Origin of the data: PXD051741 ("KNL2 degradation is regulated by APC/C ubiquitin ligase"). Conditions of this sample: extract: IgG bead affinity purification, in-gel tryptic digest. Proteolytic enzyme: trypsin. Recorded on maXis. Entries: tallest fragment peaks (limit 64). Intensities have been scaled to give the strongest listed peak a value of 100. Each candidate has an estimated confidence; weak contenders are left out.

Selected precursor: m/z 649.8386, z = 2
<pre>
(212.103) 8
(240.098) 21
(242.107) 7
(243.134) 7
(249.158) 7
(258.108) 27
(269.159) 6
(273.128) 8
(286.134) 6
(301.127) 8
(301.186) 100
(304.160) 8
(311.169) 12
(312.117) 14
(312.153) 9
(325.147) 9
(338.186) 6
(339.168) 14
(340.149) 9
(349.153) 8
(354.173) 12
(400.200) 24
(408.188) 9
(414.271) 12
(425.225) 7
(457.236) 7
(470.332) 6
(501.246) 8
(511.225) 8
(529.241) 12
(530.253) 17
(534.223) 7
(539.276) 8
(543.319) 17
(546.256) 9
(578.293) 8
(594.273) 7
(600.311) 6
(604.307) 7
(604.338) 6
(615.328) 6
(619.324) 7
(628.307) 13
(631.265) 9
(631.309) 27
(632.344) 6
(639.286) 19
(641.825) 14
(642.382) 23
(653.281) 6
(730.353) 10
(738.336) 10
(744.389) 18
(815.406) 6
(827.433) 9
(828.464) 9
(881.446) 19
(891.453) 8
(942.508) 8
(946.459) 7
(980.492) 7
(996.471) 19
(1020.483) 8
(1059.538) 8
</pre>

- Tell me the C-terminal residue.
  Lysine, K.

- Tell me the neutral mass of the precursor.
  M = (m/z − 1.00728) × 2 = 1297.663 Da.

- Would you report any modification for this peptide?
  No, nothing to report.

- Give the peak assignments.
    301.186 y3
  414.271 y4
  543.319 y5
  642.382 y6
  828.464 y7
  942.508 y8
  258.108 b2
  240.098 b2-H2O
  339.168 b3-H2O
  340.149 b3-NH3
  639.286 b5-H2O
  980.492 b8-H2O
  400.200 internal VNW
  529.241 internal NWVE

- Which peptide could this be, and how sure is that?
  EQVNWVEIPGK (confident)

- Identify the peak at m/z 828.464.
  The ion at m/z 828.464 is y7, corresponding to the last 7 residues (WVEIPGK), charge 1+.

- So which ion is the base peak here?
  m/z 301.186 is assigned as y3, that is, the last 3 residues (PGK), charge 1+.

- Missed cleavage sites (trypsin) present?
  It has none.